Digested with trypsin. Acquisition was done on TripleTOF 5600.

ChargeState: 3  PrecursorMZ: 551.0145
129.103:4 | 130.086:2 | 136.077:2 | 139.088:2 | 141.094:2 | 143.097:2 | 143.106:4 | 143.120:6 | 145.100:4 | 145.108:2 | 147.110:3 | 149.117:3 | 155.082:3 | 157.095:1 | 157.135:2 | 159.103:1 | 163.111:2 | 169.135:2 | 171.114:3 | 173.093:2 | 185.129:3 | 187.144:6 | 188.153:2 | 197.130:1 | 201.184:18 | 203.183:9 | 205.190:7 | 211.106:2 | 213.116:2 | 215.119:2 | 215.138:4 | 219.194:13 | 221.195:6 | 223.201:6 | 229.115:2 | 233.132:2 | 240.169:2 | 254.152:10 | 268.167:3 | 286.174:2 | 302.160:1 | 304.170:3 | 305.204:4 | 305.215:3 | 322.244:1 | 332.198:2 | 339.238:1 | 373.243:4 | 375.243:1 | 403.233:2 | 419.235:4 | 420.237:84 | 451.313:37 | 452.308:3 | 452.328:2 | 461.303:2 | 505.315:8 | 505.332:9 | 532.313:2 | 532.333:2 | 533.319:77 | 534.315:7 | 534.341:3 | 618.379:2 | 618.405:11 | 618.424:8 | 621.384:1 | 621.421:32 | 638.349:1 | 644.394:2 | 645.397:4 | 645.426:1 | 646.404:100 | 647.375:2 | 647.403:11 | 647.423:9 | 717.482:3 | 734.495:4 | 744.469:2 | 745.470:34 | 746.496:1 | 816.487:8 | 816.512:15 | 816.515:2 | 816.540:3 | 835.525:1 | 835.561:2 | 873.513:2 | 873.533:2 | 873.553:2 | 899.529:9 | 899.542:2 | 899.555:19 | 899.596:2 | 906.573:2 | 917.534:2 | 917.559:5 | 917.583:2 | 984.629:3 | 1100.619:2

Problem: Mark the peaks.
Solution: y1 = 451.31; y3 = 621.42; y4 = 734.50; y5 = 835.56; y6 = 906.57; b1 = 420.24; b2 = 533.32; b3 = 646.40; b4 = 745.47; b5 = 816.51; b6 = 917.56; y4-NH3 = 717.48; b6-H2O = 899.56; a2 = 505.33; a3 = 618.41; int AT-H2O = 155.08; int VA = 171.11; int AT = 173.09; int IA = 185.13; int TI-CO = 187.14; int TI = 215.14; int ATI = 286.17; b3 isotope = 647.40

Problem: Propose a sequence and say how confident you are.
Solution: [iTRAQ8plex]-DLIVATIAVK[iTRAQ8plex] (0.90)

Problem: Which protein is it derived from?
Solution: Bifunctional purine biosynthesis protein ATIC (ATIC, A0ABI7ZRX7), residues 417 to 426.